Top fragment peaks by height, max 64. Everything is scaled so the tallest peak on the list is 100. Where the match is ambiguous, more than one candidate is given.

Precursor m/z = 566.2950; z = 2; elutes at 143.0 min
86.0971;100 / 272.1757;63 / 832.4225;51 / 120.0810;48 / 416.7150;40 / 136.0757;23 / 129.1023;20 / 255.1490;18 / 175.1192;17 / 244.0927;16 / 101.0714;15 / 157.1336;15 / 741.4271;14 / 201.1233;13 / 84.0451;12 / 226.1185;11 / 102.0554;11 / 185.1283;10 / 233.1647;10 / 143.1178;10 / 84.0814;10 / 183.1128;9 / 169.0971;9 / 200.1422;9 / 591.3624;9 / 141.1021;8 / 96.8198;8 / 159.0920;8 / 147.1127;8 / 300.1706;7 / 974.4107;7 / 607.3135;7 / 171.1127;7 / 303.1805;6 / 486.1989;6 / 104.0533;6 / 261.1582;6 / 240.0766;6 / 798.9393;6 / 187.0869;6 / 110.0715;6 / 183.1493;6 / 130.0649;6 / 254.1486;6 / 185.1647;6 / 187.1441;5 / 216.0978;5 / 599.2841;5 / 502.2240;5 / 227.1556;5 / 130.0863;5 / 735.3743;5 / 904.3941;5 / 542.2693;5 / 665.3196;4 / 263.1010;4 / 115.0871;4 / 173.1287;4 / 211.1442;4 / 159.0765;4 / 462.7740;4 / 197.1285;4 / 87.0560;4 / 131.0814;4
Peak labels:
ion	m/z
imm E-H2O	84.05
imm K-NH3	84.08
imm L/I	86.10
imm Q	101.07
imm E	102.06
imm M	104.05
y1-H2O	129.10
y1-NH3	130.09
y1	147.11
imm W	159.09
a2	272.18
b2	300.17
y7²⁺	416.72
int PQME	486.20
int PQMEL	599.28
y5	607.31
y6	735.37
y7	832.42
Top candidate: WIPQMELSK, strong
Modifications: none
Molecular formula: C52H82N12O14S
Theoretical neutral mass: 1130.5794 Da
Mass error: -3.5 ppm
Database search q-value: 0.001
Residues whose order the peaks leave open: W1-I2, M5-S8

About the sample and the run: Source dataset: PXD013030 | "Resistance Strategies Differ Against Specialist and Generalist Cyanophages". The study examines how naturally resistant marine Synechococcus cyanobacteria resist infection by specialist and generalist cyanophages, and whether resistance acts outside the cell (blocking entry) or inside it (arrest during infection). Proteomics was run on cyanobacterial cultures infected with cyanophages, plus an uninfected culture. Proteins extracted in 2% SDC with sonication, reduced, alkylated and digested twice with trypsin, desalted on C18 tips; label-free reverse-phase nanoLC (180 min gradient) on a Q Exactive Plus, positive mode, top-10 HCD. Conditions of this sample: organism: Synechococcus; treatment: uninfected. Enzyme used for proteolysis: trypsin. These are HCD spectra.